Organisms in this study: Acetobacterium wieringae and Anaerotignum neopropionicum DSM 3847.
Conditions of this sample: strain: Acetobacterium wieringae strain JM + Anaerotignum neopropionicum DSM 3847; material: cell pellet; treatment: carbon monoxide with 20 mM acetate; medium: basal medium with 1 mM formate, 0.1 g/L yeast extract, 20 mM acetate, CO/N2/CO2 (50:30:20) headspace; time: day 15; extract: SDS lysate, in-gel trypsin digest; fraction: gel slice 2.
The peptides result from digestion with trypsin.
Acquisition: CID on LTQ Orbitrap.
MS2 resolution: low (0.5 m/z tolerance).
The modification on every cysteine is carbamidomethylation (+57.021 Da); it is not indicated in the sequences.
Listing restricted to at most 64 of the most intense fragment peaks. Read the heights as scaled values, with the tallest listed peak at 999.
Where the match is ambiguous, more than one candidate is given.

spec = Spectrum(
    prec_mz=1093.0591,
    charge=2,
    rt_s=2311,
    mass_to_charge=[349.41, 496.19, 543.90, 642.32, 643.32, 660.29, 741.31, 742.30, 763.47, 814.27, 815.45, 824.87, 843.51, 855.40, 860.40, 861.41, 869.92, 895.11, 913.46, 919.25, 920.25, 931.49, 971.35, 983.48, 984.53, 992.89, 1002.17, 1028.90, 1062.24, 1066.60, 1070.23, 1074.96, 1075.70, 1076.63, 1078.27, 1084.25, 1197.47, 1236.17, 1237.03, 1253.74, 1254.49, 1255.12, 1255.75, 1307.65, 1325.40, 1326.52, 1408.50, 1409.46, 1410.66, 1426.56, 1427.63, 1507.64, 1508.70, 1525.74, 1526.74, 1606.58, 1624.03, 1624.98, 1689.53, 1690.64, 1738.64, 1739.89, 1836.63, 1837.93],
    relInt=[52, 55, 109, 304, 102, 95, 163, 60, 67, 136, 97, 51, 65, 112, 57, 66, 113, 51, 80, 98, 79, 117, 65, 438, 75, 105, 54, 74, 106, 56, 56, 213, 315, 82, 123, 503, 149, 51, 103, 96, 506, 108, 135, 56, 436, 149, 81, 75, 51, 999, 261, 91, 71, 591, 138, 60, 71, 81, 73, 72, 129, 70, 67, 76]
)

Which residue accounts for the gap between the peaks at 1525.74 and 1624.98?
The residue matching the gap of 99.24 is valine (V), residue mass 99.07.

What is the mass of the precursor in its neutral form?
A neutral mass of 2184.104 Da follows from (m/z − 1.00728) × 2.

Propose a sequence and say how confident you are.
EAFVNVVTAGVDKNNMFTTK (99%)

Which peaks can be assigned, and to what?
496.19	y4
642.32	b6-H2O
660.29	b6
741.31	y6 or b7-H2O
763.47	y14(2+)
843.51	b8-NH3
855.40	y7
860.40	b8
869.92	y16(2+)
913.46	b9-H2O
919.25	y17(2+) or b17(2+)
931.49	b9
971.35	b10-NH3
983.48	y8
984.53	y8 iso1
992.89	y18(2+)
1084.25	precursor-H2O(2+)
1197.47	y10
1254.49	y11
1307.65	y12-H2O
1325.40	y12
1326.52	y12 iso1
1408.50	y13-H2O
1409.46	y13-H2O iso1
1426.56	y13
1507.64	y14-H2O
1525.74	y14
1526.74	y14 iso1
1606.58	y15-H2O
1624.98	y15
1689.53	b16
1690.64	b16 iso1
1738.64	y16
1836.63	b17
1837.93	y17

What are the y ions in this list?
y4, y7, y8, y10, y11, y12, y13, y14, y15, y16, y17 and y18.

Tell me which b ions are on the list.
b6, b8, b9, b16 and b17.